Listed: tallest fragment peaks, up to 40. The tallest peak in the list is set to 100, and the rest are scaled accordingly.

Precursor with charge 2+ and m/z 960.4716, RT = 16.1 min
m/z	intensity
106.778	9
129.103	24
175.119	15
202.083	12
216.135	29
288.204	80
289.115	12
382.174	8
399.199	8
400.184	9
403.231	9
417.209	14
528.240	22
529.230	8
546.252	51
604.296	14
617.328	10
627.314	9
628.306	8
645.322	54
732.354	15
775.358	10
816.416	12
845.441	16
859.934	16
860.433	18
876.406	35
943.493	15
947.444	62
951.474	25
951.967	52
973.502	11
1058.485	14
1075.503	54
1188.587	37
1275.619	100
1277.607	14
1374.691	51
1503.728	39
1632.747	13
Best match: SNSKEVSLQATENEDIR
ID confidence: 0.99
Modified residues: none | Molecular formula: C77H130N24O33 | Monoisotopic mass: 1918.9232 Da | Error: +2.8 ppm | Matched intensity: 86% | Backbone bonds with an ion: 13 of 16 | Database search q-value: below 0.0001 | Protein match: Hydroxylamine reductase (hcp, Q6LZA9) | Taxon: Methanococcus maripaludis | Measured neutral mass: 1918.929 Da | Order not shown by the fragments: S1-N2, E12-E14
Annotated peaks:
| m/z | ion |
|---|---|
| 175.119 | y_1 |
| 202.083 | b_2 |
| 216.135 | internal SK |
| 288.204 | y_2 |
| 289.115 | b_3 |
| 399.199 | b_4-H2O |
| 400.184 | b_4-NH3 |
| 403.231 | y_3 |
| 417.209 | b_4 |
| 528.240 | b_5-H2O |
| 529.230 | b_5-NH3 |
| 546.252 | b_5 |
| 617.328 | a_6 |
| 627.314 | b_6-H2O |
| 645.322 | b_6 |
| 732.354 | b_7 |
| 775.358 | y_6 |
| 816.416 | y_14²⁺ |
| 845.441 | b_8 |
| 859.934 | y_15²⁺ |
| 860.433 | y_15²⁺ 13C |
| 876.406 | y_7 |
| 947.444 | y_8 |
| 951.474 | p-H2O²⁺ |
| 973.502 | b_9 |
| 1058.485 | y_9-NH3 |
| 1075.503 | y_9 |
| 1188.587 | y_10 |
| 1275.619 | y_11 |
| 1374.691 | y_12 |
| 1503.728 | y_13 |
| 1632.747 | b_15 |

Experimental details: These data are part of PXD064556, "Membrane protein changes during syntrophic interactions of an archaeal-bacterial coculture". The study covers Nitratidesulfovibrio vulgaris str. Hildenborough and Methanococcus maripaludis S2. The sample: treatment: monoculture; material: whole cells; medium: CCMA medium, anaerobic, 37 °C; time: stationary phase. Enzymatic digestion was performed using trypsin. MS/MS on Orbitrap Exploris 480, fragmentation by HCD.